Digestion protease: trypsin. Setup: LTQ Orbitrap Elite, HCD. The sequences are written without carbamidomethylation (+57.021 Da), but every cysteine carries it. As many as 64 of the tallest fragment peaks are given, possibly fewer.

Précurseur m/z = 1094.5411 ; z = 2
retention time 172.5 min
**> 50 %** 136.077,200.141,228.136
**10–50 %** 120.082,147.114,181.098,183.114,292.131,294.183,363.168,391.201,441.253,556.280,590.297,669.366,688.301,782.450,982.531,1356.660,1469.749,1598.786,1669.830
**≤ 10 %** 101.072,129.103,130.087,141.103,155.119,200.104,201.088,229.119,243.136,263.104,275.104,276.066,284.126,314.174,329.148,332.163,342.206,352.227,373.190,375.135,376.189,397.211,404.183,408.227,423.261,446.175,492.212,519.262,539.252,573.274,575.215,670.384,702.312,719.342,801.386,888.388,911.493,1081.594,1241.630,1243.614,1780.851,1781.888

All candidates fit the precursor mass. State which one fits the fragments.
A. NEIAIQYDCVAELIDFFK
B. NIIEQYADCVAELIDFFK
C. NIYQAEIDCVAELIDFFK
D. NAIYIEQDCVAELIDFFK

Answer: C

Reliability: confident, 99%
Fragment matches: immonium Q at 101.07, immonium F at 120.08, y_1-H2O at 129.10, y_1-NH3 at 130.09, immonium Y at 136.08, y_1 at 147.11, internal QA at 200.10, a_2 at 200.14, internal AE at 201.09, b_2 at 228.14, internal ID at 229.12, internal EI at 243.14, internal DF at 263.10, internal DC at 276.07, internal YQ at 292.13, y_2 at 294.18, internal AEI at 314.17, internal QAE at 329.15, internal LID at 342.21, internal YQA at 363.17, b_3-H2O at 373.19, internal DCV at 375.14, internal IDF at 376.19, b_3 at 391.20, y_3 at 441.25, internal DCVA at 446.18, internal YQAE at 492.21, b_4 at 519.26, y_4-NH3 at 539.25, y_4 at 556.28, b_5-NH3 at 573.27, b_5 at 590.30, y_5 at 669.37, b_6-NH3 at 702.31, b_6 at 719.34, y_6 at 782.45, y_7 at 911.49, y_8 at 982.53, y_9 at 1081.59, y_10 at 1241.63, y_11 at 1356.66, y_12 at 1469.75, y_13 at 1598.79, y_14 at 1669.83, y_15-NH3 at 1780.85